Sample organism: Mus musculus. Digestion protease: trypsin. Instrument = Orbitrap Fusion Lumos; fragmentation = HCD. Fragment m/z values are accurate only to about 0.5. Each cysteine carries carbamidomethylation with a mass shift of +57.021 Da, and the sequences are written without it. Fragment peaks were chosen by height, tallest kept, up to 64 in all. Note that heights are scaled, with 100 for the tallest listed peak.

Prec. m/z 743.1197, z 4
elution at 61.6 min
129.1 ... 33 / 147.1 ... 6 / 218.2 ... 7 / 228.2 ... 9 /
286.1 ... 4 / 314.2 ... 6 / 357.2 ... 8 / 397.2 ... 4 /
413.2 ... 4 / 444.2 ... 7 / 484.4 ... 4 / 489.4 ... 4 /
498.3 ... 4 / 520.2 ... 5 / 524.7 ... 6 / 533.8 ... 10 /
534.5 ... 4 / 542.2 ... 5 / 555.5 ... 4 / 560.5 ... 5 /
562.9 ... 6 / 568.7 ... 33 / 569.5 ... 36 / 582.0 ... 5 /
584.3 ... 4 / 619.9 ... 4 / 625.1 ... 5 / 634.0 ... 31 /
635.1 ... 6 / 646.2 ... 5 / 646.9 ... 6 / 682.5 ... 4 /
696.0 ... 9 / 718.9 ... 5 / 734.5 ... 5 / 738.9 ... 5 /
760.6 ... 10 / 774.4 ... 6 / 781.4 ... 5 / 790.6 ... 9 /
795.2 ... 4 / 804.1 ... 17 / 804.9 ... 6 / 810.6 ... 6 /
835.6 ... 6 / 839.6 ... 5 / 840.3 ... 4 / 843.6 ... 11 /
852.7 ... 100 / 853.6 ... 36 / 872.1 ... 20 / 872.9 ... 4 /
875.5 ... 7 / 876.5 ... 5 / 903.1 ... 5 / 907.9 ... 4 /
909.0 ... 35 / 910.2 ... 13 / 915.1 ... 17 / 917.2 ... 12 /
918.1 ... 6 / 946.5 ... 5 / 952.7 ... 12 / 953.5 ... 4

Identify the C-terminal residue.
K = lysine.

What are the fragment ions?
y1 at 147.1; y2 at 218.2; y4 at 444.2; y7 at 774.4; y8 at 875.5; y9 at 946.5; y13^2 at 696.0; y14^2 at 760.6; y15^2 at 804.1; y16^2 at 852.7; y16^3 at 568.7; y17^2 at 917.2; y18^2 at 952.7; y25^3 at 872.1; y26^3 at 915.1; b2 at 228.2; b3 at 357.2; b7^2 at 397.2; b10^2 at 533.8; b11^2 at 569.5; b12^2 at 634.0; b15^2 at 790.6; y1-H2O at 129.1; y3-NH3 at 314.2; y16-H2O^2 at 843.6

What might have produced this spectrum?
VKEPSHDTTAAEPSEVEESATSKDLLAK
Confidence: very strong